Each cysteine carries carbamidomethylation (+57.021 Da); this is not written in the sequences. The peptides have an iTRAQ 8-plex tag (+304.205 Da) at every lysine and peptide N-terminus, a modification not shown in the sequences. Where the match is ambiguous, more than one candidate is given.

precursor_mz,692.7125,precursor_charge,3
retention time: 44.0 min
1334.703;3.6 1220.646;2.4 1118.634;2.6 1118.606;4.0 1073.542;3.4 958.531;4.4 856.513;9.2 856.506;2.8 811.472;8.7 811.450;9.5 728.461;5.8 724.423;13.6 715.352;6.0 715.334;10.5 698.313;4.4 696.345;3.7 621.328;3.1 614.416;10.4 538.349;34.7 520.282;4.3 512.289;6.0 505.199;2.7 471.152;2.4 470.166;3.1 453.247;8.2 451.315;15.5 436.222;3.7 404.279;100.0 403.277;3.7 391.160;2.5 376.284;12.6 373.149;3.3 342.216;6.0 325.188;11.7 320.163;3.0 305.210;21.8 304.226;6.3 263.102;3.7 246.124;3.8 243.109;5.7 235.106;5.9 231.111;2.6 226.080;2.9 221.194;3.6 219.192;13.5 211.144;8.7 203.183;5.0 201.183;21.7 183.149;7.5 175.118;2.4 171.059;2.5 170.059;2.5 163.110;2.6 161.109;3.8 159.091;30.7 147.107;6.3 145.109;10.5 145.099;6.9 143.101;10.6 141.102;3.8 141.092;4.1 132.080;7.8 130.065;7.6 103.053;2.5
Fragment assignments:
451.315: y1
538.349: y2
724.423: y3
811.472: y4
958.531: y5
1073.542: y6
1220.646: y7
404.279: b1
614.416: b3
728.461: b4
856.513: b5
1118.606: b7
1334.703: b9-18
376.284: a1
183.149: internal-PL-28
211.144: internal-PL
235.106: internal-FS
243.109: internal-NQ
263.102: internal-FD
325.188: internal-PLN
391.160: internal-QFD
453.247: internal-PLNQ
505.199: internal-NQFD
715.334: internal-PLNQFD
159.091: imm(W)
305.210: tag ion
Match: VPLNQFDFSWSK
Est. probability: 0.99
Modifications: only the fixed ones | Elemental formula: C84[13C]14H146N22[15N]2O25 | Precursor mass error: -7.0 ppm | Protein match: ATP-dependent RNA helicase DDX18 (Ddx18, Q8K363) | Protein's organism: Mus musculus | Observed mass: 2075.116 Da | Stretches of unproven order: P2-L3

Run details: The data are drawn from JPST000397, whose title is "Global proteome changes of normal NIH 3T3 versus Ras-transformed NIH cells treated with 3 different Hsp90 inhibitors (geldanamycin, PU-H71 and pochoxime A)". This sample is of Mus musculus origin. Sample conditions: material: cultured fibroblast cells; time: 24 h treatment; medium: DMEM with 10% fetal bovine serum; mixed in run: normal NIH-3T3 and Ras-transformed NIH-3T3 cells treated with vehicle (DMSO), geldanamycin, PU-H71 or pochoxime A. Cleaved with trypsin. Instrument = TripleTOF 5600.